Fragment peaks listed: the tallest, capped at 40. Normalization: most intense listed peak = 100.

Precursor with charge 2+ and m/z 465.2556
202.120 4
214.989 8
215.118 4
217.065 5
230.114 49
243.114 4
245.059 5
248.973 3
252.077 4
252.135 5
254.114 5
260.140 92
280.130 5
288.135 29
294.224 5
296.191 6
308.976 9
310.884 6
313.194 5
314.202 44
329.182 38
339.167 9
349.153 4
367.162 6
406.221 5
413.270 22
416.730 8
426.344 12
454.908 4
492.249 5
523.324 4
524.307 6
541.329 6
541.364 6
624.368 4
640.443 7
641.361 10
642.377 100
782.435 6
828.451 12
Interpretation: TWTQVYK[+4.0251]
Confidence: 0.99
Molecular formula: C44H60[2H]4N10O12 | Precursor error: +1.1 ppm | Explained intensity: 74% | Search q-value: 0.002 | From protein: DNA topoisomerase 2-beta (TOP2B, Q02880) | Location: 951-957 | Order taken from the database: Y6-K7
What each peak is: {"y2": 314.202, "y3": 413.270, "y4": 541.329, "y5": 642.377, "y6": 828.451, "b2": 288.135, "y2-H2O": 296.191, "y4-NH3": 524.307, "y5-H2O": 624.368, "y6-NH3²⁺": 406.221, "a2": 260.140, "TQ-CO internal": 202.120, "TQ internal": 230.114, "TQV internal": 329.182, "TQVY internal": 492.249}

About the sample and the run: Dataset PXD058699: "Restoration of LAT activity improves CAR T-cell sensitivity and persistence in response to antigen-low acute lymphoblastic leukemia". The sample originates from Homo sapiens. Experimental condition: strain: Jurkat (CD22BBz CAR clone) co-incubated with NALM6; material: cells; time: 15 min co-incubation; extract: phosphopeptides (TiO2 and Fe-NTA enrichment); fraction: high pH fraction 6. For digestion, trypsin was used. Spectra from Q Exactive HF-X, fragmentation method HCD.